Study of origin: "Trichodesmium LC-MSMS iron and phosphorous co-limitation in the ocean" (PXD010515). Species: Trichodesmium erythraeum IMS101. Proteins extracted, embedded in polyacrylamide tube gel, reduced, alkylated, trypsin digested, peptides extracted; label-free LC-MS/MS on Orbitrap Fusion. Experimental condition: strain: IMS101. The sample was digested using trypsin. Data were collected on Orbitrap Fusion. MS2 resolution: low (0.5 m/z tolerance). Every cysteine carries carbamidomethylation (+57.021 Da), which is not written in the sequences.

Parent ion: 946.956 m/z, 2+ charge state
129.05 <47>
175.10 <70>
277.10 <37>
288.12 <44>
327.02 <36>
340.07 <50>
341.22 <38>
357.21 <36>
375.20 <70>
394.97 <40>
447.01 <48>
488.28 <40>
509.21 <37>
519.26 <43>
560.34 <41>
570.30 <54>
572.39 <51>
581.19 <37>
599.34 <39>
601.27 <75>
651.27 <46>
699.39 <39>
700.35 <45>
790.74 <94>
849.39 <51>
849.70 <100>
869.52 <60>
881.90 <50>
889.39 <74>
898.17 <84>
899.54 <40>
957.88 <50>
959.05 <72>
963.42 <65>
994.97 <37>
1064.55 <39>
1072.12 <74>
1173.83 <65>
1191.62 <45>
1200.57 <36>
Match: TKEEVITECQDLGWGK, probable
Modified residues: only the fixed ones; Chemical formula: C81H129N21O29S; Theoretical neutral mass: 1891.8986 Da; Explained intensity: 16%; Source protein: Tryptophan--tRNA ligase (trpS, Q10VR7); Location: 258-273; Precursor neutral mass: 1891.897 Da; Stretches of unproven order: T1-E4, V5-I6, T7-E8, C9-D11, G13-K16
What each peak is: {"y4+": 447.01, "y5+": 560.34, "y8+": 963.42, "b4+": 488.28, "b6+": 700.35, "y1-H2O+": 129.05, "b5-NH3+": 570.30}